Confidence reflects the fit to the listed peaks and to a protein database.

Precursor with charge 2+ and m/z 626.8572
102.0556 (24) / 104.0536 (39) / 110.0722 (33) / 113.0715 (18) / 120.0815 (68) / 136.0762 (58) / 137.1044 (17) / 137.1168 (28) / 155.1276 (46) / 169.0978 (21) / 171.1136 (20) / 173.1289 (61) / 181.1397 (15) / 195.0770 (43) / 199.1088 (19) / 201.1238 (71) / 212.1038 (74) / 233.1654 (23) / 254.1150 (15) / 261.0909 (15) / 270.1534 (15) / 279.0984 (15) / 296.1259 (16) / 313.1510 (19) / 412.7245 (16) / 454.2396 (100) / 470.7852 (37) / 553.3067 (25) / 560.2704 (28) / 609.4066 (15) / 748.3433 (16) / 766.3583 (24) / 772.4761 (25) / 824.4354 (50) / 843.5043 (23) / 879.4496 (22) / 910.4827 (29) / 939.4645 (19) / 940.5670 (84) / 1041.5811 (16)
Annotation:
155.1276,y1
609.4066,y5
772.4761,y6
843.5043,y7
940.5670,y8
470.7852,y8^2
212.1038,b2
313.1510,b3
137.1168,y1-H2O
195.0770,b2-NH3
296.1259,b3-NH3
560.2704,int. PAYLD
136.0762,immonium Y
Peptide matches: {"NPTPAYLDLLK[+8.0142]": "99%"}
Cleavages seen: 6 of 10
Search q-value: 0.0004
From protein: Zinc finger protein 217 (ZNF217, O75362)
Position in protein: 617-627
Species: Homo sapiens
Precursor neutral mass: 1251.700 Da

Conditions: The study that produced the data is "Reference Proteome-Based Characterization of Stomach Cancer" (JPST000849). Organism of origin: Homo sapiens. Recorded for this sample: strain: SNU-16; material: cells; health: stomach cancer; fraction: fraction 6. The proteins had been digested by trypsin. Instrument used: Q Exactive. Fragmentation used: HCD.